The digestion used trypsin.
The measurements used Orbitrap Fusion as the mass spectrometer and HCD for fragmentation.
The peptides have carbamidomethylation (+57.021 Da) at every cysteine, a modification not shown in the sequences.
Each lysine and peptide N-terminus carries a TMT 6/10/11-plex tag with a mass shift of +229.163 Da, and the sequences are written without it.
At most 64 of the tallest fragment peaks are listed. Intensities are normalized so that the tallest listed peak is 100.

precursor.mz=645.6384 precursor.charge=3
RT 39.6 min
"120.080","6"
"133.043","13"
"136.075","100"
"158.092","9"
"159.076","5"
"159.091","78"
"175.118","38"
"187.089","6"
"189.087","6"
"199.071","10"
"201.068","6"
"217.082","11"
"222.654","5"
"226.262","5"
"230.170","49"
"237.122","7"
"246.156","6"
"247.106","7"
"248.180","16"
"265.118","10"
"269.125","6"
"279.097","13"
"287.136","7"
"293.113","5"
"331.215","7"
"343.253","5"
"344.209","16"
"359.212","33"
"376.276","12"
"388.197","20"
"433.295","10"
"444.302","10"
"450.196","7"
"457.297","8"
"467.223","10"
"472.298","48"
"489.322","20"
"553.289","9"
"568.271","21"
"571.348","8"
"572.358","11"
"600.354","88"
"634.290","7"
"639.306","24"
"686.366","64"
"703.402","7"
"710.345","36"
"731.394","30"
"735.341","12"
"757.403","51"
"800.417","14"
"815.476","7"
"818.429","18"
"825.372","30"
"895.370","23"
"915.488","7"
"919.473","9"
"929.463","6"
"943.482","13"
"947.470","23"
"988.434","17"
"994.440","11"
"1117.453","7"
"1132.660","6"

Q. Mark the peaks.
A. 175.118 [y1 +R], 467.223 [y3 +YE], 568.271 [y4 +T], 639.306 [y5 +A], 710.345 [y6 +A], 825.372 [y7 +D], 988.434 [y8 +Y], 359.212 [b1 +E], 472.298 [b2 +I], 600.354 [b3 +Q], 731.394 [b4 +M], 818.429 [b5 +S], 947.470 [b6 +E], 158.092 [y1-NH3], 287.136 [y2-NH3], 450.196 [y3-NH3], 800.417 [b5-H2O], 929.463 [b6-H2O], 331.215 [a1], 444.302 [a2], 572.358 [a3], 703.402 [a4], 919.473 [a6], 189.087 [internal-SE-CO], 199.071 [internal-SE-H2O], 217.082 [internal-SE], 237.122 [internal-TY-CO], 247.106 [internal-TY-H2O], 265.118 [internal-TY], 279.097 [internal-YD], 293.113 [internal-EY], 136.075 [imm(Y)], 230.170 [cleaved tag]

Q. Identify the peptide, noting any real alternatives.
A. EIQMSEYDAATYER
Match confidence: 99%

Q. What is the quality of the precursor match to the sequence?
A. The expected m/z is 645.6383, making the error +0.2 ppm.

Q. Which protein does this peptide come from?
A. von Willebrand factor A domain-containing protein 8 (VWA8, A3KMH1), residues 1629 to 1642.

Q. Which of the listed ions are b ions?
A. b1, b2, b3, b4, b5 and b6.